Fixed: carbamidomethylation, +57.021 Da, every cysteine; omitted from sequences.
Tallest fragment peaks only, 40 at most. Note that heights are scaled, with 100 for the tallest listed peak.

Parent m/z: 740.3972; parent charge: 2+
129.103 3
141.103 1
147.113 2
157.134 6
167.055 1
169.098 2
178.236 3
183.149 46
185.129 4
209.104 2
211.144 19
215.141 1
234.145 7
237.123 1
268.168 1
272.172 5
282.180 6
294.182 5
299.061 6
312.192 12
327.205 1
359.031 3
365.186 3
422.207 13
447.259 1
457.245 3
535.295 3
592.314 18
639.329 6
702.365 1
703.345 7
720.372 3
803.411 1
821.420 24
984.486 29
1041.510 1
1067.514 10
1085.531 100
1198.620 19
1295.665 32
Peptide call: LAPITYTQGLGMSK, high
Mods: none | Chemical formula: C66H110N16O20S | Calculated mass: 1478.7803 Da | Error: -0.3 ppm | Explained intensity: 93% | Bonds covered: 12 of 13 | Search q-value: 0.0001 | Order taken from the database: L1-A2
Peak assignments:
y1-H2O 129.103
int AP-CO 141.103
y1 147.113
a2 157.134
int AP 169.098
int PI-CO 183.149
b2 185.129
int PI 211.144
int IT 215.141
y2 234.145
b3 282.180
int PIT-H2O 294.182
int PIT 312.192
y3 365.186
y4 422.207
y5 535.295
y6 592.314
y12-H2O++ 639.329
y7-H2O 702.365
y7-NH3 703.345
y7 720.372
y8-H2O 803.411
y8 821.420
y9 984.486
y10-H2O 1067.514
y10 1085.531
y11 1198.620
y12 1295.665

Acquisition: The study's record names Spodoptera frugiperda and Trichoplusia ni. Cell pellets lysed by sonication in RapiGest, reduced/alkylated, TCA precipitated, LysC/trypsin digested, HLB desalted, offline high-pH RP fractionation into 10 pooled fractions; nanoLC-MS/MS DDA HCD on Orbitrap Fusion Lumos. Conditions of this sample: strain: High Five; material: cells; extract: tryptic peptides, high pH reversed-phase prefractionated; method: MaxQuant Andromeda peak list, HCD FTMS. enzyme=trypsin. Where isotope peaks gave a fragment's charge, it was converted to its singly charged m/z.